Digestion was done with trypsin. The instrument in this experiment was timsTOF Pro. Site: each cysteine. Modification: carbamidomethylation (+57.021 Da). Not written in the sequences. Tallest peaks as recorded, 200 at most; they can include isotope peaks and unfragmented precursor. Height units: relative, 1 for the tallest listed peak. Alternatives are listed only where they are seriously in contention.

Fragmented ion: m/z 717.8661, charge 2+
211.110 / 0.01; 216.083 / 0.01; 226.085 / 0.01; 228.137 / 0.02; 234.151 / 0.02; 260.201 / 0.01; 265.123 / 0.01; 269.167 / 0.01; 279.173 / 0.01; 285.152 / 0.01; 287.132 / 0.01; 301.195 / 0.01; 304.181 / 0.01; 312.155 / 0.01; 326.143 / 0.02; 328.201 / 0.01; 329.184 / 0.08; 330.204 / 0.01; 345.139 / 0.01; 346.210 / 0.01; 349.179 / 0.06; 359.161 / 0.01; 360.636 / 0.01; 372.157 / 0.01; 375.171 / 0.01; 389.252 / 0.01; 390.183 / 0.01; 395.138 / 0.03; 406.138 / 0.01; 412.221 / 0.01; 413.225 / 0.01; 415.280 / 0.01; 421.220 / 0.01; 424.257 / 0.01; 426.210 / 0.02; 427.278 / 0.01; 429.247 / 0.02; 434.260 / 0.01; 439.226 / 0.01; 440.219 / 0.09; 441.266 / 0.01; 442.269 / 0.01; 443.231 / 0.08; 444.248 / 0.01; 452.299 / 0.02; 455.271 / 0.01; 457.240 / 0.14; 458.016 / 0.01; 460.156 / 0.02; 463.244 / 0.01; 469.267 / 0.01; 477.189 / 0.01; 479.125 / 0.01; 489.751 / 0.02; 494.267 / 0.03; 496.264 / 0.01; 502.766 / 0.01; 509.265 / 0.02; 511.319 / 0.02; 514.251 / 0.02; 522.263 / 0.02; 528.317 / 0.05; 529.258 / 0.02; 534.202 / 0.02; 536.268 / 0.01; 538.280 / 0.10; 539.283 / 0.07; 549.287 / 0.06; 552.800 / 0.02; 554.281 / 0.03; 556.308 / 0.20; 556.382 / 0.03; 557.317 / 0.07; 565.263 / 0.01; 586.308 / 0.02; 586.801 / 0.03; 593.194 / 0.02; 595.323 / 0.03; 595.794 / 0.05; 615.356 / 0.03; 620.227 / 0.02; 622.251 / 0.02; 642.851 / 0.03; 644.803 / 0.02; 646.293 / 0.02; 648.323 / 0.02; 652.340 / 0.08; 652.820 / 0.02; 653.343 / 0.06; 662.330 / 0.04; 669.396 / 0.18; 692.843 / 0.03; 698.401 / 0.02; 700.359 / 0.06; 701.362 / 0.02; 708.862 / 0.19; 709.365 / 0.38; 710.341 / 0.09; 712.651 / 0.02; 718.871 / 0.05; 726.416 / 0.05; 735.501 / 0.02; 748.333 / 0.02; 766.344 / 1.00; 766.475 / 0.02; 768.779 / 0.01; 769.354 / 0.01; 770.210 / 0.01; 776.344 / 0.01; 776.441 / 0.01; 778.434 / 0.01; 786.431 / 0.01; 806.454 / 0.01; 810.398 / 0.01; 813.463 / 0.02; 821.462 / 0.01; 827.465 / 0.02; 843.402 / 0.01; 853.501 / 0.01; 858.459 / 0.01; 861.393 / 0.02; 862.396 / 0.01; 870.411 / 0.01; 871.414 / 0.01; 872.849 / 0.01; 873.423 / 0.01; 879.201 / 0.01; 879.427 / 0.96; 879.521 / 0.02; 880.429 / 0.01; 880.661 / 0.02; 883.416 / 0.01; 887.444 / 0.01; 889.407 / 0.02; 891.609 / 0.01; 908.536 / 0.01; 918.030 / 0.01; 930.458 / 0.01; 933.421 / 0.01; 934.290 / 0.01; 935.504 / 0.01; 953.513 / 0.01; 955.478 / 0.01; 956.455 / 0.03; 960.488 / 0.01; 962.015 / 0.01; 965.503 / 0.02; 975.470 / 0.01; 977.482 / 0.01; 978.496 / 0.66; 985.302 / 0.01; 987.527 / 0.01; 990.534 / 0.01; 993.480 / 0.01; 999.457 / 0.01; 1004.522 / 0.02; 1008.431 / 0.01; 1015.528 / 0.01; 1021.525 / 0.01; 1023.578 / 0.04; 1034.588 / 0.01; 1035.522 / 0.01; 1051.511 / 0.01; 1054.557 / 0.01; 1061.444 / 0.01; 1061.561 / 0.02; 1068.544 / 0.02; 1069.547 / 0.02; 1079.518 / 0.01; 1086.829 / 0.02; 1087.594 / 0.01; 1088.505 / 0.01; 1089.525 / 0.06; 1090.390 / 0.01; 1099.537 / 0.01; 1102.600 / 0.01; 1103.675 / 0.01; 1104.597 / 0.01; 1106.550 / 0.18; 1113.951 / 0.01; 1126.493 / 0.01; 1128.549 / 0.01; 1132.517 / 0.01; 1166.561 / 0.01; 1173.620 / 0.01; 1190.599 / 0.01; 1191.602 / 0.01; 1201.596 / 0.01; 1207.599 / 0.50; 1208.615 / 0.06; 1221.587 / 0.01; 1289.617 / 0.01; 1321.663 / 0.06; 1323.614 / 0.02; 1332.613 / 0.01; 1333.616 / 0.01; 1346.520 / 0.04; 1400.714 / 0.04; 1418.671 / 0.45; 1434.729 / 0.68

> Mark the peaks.
y3+ = 349.179, y5+ = 549.287, y7+ = 766.344, y8+ = 879.427, y8++ = 440.219, y9+ = 978.496, y9++ = 489.751, y10+ = 1106.550, y11+ = 1207.599, y12+ = 1321.663, b2+ = 228.137, b3+ = 329.184, b4+ = 457.240, b5+ = 556.308, b6+ = 669.396, b7+ = 726.416, b11+ = 1201.596, y4-H2O+ = 444.248, y7-H2O+ = 748.333, y9-H2O+ = 960.488, y10-NH3+ = 1089.525, y11-NH3+ = 1190.599, y11-NH3++ = 595.794, y12-NH3++ = 652.820, b2-NH3+ = 211.110, b3-NH3+ = 312.155, b4-H2O+ = 439.226, b9-H2O+ = 955.478, b9-NH3+ = 956.455, b10-H2O+ = 1068.544, a4+ = 429.247, a5+ = 528.317, prec-H2O++ = 708.862, prec-NH3++ = 709.365, prec+ = 1434.729, internal TQVI = 442.269, y8+ isotope = 880.429, b10-H2O+ isotope = 1069.547, y11-NH3+ isotope = 1191.602

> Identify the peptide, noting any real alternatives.
* LNTQVIGCSIDSK (confidence 99%)

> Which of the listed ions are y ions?
y3, y5, y7, y8, y9, y10, y11 and y12.